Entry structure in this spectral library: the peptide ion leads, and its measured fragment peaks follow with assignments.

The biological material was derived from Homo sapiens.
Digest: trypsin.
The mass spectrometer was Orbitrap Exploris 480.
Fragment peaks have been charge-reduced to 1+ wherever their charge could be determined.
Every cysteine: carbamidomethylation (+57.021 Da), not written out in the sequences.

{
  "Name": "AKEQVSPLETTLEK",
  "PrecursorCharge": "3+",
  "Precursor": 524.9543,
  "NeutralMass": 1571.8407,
  "peaks": [[157.097,12,"int. SP-CO"],[165.069,14],[175.119,8],[183.149,41,"int. PL-CO"],[185.092,15,"int. SP"],[187.144,10,"int. TL-CO"],[195.076,8],[200.139,21,"b2"],[211.144,19,"int. PL"],[215.139,13,"int. TL"],[240.098,12,"int. EQ-H2O"],[240.134,12],[243.134,11,"int. LE"],[256.147,9],[258.108,16,"int. EQ"],[258.145,28,"y2-H2O"],[264.661,20],[276.102,8],[276.155,32,"y2"],[296.124,7],[298.176,11,"int. SPL"],[299.663,8],[311.172,13,"b3-H2O"],[313.169,11,"b6-H2O(2+)"],[313.665,7],[314.135,16,"int. ETT-H2O"],[322.174,28,"b6(2+)"],[332.146,8,"int. ETT"],[339.165,8,"int. EQV-H2O"],[340.187,17,"int. PLE"],[357.177,8,"int. EQV"],[361.695,8,"b7-H2O(2+)"],[370.701,31,"b7(2+)"],[389.240,21,"y3"],[426.198,7],[427.219,15,"int. SPLE"],[440.214,7,"b4-NH3"],[445.229,8,"int. LETT"],[456.755,11,"y8-H2O(2+)"],[457.239,21,"b4"],[465.761,55,"y8(2+)"],[490.288,25,"y4"],[493.779,11],[508.259,8],[509.236,7],[513.267,8],[533.329,9],[539.283,9,"b5-NH3"],[544.272,14],[556.309,25,"b5"],[591.335,56,"y5"],[600.299,7],[625.330,32,"b6-H2O"],[643.341,50,"b6"],[646.413,12],[702.367,25,"y6-H2O"],[720.377,100,"y6"],[730.409,11],[775.456,17],[833.462,39,"y7"],[853.479,13,"b8"],[912.503,10,"y8-H2O"],[916.535,64],[930.514,68,"y8"]]
}
Reliability: very high, 99%